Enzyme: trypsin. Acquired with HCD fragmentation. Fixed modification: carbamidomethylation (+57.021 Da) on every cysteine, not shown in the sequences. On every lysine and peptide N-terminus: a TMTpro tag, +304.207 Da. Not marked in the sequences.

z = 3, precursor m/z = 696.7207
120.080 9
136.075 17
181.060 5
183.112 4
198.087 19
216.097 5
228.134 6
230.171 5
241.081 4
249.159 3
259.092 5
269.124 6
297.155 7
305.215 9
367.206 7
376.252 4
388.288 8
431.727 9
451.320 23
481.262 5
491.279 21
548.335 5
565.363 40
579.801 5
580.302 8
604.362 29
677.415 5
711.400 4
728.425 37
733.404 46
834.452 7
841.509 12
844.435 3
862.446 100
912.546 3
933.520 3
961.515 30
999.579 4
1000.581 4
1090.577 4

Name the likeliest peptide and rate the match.
ADLEEVQSALYNK, 0.99

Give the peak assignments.
451.320 y1
565.363 y2
728.425 y3
841.509 y4
912.546 y5
999.579 y6
376.252 b1
491.279 b2
604.362 b3
733.404 b4
862.446 b5
961.515 b6
548.335 y2-NH3
711.400 y3-NH3
844.435 b5-H2O
834.452 a5
933.520 a6
198.087 QS-H2O internal
216.097 QS internal
228.134 VQ internal
241.081 EE-H2O internal
259.092 EE internal
136.075 imm(Y)
305.215 whole tag
1000.581 y6+i